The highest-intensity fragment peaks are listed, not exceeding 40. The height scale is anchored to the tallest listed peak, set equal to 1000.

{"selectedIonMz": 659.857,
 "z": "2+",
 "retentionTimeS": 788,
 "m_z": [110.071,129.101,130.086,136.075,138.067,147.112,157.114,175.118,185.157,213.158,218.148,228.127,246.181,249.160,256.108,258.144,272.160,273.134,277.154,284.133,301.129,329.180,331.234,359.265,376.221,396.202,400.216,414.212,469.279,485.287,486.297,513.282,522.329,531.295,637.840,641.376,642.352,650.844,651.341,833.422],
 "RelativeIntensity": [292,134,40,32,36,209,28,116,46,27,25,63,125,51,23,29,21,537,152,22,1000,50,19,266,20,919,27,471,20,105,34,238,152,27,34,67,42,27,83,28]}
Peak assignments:
175.118 y1
469.279 y4-NH3
486.297 y4
650.844 p-H2O(2+)
651.341 p-NH3(2+)
833.422 b9
Best match: RTATSASASPTLR (confidence 60%)
Observed mass: 1317.699 Da

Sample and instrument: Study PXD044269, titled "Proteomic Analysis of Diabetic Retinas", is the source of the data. organism=Mus musculus. Digestion protease: trypsin. The spectra were recorded on LTQ Orbitrap Velos.